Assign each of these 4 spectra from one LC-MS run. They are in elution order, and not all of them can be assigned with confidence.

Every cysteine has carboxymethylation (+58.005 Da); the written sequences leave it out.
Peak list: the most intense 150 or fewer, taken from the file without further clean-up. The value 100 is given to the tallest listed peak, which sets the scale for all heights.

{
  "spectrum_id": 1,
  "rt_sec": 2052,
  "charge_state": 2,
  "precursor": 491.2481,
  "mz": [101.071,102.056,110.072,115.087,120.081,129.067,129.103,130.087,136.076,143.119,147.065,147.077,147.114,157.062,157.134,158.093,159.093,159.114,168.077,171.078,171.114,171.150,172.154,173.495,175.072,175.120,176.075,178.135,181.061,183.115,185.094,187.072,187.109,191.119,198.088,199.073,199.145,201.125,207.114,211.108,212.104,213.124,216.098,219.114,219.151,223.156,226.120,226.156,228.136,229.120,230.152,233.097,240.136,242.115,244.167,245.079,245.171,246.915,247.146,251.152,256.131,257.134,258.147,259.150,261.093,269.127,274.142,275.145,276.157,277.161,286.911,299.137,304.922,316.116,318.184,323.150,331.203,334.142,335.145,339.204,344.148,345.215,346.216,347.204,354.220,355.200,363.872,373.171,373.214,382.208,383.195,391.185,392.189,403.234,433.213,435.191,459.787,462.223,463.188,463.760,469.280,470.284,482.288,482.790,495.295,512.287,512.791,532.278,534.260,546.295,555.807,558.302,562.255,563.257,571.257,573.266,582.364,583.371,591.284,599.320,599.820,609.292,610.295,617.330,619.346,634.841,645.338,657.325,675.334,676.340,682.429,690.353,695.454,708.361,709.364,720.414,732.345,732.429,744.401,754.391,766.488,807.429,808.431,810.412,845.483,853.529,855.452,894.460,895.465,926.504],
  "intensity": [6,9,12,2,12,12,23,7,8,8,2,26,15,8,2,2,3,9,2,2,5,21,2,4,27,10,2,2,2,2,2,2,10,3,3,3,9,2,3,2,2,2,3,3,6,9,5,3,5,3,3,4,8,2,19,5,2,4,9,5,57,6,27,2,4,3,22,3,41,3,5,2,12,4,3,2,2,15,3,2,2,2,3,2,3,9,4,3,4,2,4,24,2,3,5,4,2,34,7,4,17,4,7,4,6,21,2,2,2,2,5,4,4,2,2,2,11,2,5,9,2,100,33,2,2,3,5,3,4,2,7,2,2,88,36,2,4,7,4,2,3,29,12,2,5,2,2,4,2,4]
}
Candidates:
* SSVVFADEK - secure
Explained intensity: 66%
Fragment assignments: 147.114 is y(1) +K | 276.157 is y(2) +E | 391.185 is y(3) +D | 462.223 is y(4) +A | 609.292 is y(5) +F | 708.361 is y(6) +V | 807.429 is y(7) +V | 894.460 is y(8) +S | 175.072 is b(2) +SS | 274.142 is b(3) +V | 373.214 is b(4) +V | 129.103 is y(1)-H2O | 130.087 is y(1)-NH3 | 258.147 is y(2)-H2O | 373.171 is y(3)-H2O | 591.284 is y(5)-H2O | 690.353 is y(6)-H2O | 157.062 is b(2)-H2O | 256.131 is b(3)-H2O | 355.200 is b(4)-H2O | 147.077 is a(2) | 345.215 is a(4) | 159.114 is internal-SV-CO | 171.150 is internal-VV-CO | 187.072 is internal-AD | 187.109 is internal-SV | 191.119 is internal-FA-CO | 199.145 is internal-VV | 219.114 is internal-FA | 219.151 is internal-VF-CO | 245.079 is internal-DE | 247.146 is internal-VF | 316.116 is internal-ADE | 318.184 is internal-VFA | 334.142 is internal-FAD | 346.216 is internal-VVF | 433.213 is internal-VFAD | 463.188 is internal-FADE | 102.056 is E immonium | 120.081 is F immonium | 172.154 is internal-VV-CO isotope | 176.075 is b(2) isotope | 257.134 is b(3)-H2O isotope | 259.150 is y(2)-H2O isotope | 275.145 is b(3) isotope | 277.161 is y(2) isotope | 335.145 is internal-FAD isotope | 392.189 is y(3) isotope | 610.295 is y(5) isotope | 709.364 is y(6) isotope | 808.431 is y(7) isotope | 895.465 is y(8) isotope
Likely co-fragmented peptide: QSAILPQPK, 2+, precursor 491.29. Ions: 216.098 is b(2) | 244.167 is y(2) | 469.280 is y(4) | 582.364 is y(5) | 695.454 is y(6) | 766.488 is y(7)

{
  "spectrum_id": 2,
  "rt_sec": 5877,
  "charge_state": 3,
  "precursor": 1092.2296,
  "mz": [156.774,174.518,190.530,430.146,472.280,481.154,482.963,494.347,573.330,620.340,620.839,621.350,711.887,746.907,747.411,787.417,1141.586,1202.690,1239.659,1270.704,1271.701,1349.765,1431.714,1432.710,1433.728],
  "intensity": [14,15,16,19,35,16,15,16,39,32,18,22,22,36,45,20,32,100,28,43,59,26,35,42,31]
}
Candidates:
* VGTETVQAPGSLVISAYAVCPDITATVTPDLK - uncertain
Fragment assignments: 472.280 is y(4) | 573.330 is y(5) +T | 1270.704 is y(12) | 1431.714 is y(13) +C | 1239.659 is b(13) | 1271.701 is y(12) isotope | 1432.710 is y(13) isotope

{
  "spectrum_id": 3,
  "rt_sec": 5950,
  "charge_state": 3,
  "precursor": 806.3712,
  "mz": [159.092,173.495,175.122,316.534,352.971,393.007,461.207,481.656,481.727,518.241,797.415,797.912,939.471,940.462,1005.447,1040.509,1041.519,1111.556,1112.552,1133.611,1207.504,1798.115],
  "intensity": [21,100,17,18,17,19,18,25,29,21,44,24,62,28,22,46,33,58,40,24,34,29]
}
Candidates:
* VSCLGVTDDGMAVATGSWDSFLK - uncertain
Fragment assignments: 939.471 is y(8) | 1040.509 is y(9) +T | 1111.556 is y(10) +A | 461.207 is b(4) | 518.241 is b(5) +G | 1207.504 is b(12) | 159.092 is W immonium | 1041.519 is y(9) isotope | 1112.552 is y(10) isotope

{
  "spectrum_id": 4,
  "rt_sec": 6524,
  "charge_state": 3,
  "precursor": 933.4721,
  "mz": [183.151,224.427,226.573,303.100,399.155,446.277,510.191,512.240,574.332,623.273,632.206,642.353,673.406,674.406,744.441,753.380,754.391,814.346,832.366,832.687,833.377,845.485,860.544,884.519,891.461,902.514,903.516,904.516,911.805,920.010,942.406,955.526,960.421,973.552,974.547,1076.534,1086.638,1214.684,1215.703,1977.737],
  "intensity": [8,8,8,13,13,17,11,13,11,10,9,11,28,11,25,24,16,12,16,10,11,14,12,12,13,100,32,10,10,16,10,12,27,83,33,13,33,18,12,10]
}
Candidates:
* GTEQGEMVQPGDEILQLAGTAVQGLTR - probable
Explained intensity: 69%
Fragment assignments: 446.277 is y(4) | 574.332 is y(5) +Q | 673.406 is y(6) +V | 744.441 is y(7) +A | 845.485 is y(8) +T | 902.514 is y(9) +G | 973.552 is y(10) +A | 1086.638 is y(11) +L | 1214.684 is y(12) +Q | 920.010 is y(18)(2+) | 832.366 is b(8) | 960.421 is b(9) +Q | 399.155 is b(4)-NH3 | 814.346 is b(8)-H2O | 942.406 is b(9)-H2O | 512.240 is internal-PGDEI | 674.406 is y(6) isotope | 903.516 is y(9) isotope | 904.516 is y(9) 2nd isotope | 974.547 is y(10) isotope

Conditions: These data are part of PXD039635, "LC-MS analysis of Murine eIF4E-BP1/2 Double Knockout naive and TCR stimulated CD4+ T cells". Origin (species): Mus musculus. Sorted naive CD4+ T cells lysed in RIPA, run into a stacking gel band, reduced, alkylated, trypsin digested; nanoLC (C18, 3 h gradient) on Orbitrap Fusion, HCD. Recorded for this sample: material: CD4+ T cells. The enzyme used for digestion was trypsin. What were the spectra measured on? Orbitrap Fusion.